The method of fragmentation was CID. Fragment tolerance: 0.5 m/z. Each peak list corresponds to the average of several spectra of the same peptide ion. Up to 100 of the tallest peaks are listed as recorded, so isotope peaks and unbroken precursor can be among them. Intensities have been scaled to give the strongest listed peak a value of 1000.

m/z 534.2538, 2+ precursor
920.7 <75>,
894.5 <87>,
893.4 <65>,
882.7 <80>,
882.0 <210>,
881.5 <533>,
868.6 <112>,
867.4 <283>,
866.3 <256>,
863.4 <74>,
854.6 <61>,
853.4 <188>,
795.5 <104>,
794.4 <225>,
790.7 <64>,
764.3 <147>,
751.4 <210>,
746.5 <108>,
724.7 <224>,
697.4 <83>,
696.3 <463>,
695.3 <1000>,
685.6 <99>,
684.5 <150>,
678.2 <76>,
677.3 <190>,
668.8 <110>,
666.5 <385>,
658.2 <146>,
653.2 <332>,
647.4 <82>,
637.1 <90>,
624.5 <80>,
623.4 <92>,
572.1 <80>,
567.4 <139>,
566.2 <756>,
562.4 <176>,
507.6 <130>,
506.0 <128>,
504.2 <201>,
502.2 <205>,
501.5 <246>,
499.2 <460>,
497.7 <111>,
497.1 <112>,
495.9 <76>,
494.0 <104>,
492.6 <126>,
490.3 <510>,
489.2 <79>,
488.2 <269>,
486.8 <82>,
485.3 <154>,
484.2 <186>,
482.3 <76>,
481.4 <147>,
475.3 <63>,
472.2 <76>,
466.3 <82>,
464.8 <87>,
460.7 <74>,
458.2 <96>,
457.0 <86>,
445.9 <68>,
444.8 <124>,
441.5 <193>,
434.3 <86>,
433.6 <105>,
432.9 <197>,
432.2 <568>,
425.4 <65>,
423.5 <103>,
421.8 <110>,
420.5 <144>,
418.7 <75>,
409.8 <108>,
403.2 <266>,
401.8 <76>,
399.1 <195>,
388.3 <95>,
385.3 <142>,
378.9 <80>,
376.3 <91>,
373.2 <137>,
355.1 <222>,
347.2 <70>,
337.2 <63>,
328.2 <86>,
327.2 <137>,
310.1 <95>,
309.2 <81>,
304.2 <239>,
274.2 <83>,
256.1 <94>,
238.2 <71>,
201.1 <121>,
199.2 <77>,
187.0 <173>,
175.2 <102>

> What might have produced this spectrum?
GESVEYVER - very strong

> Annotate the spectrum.
y1	175.2
b2	187.0
b3-18	256.1
b3	274.2
y2	304.2
b4-18	355.1
b4	373.2
y3	403.2
b5-18	484.2
b5	502.2
y4	566.2
y5-18	677.3
y5	695.3
y5+i	696.3
b7	764.3
y6	794.4
y6+i	795.5
y7-18	863.4
y7	881.5
b8	893.4